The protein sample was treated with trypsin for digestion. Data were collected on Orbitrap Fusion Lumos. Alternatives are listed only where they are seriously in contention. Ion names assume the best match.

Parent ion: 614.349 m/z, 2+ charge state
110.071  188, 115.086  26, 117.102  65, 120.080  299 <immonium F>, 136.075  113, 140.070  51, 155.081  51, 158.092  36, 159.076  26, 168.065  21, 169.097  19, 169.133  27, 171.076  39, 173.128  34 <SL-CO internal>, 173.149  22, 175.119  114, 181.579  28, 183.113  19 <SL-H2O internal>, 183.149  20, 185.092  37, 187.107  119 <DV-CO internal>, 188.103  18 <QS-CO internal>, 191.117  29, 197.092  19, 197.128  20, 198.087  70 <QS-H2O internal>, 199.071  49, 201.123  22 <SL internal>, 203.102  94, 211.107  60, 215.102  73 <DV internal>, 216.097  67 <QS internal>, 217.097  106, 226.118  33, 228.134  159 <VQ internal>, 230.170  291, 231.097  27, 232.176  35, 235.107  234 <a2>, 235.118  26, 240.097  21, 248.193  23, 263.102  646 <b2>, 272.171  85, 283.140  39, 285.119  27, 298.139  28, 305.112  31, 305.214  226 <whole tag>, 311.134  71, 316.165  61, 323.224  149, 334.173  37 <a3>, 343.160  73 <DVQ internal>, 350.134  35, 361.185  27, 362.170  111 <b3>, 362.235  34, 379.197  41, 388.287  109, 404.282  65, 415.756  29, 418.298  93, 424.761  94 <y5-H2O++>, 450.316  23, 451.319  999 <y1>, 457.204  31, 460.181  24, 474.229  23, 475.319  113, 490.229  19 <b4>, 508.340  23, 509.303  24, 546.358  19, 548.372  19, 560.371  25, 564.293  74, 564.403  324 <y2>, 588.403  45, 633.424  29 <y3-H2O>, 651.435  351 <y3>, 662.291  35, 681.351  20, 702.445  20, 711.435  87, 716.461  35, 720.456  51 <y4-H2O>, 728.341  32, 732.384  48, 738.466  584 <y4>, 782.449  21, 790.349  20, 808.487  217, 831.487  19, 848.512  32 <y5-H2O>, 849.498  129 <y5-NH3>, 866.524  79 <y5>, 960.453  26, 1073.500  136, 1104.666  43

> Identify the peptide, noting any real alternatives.
FDVQSSLK(tmtpro) - confident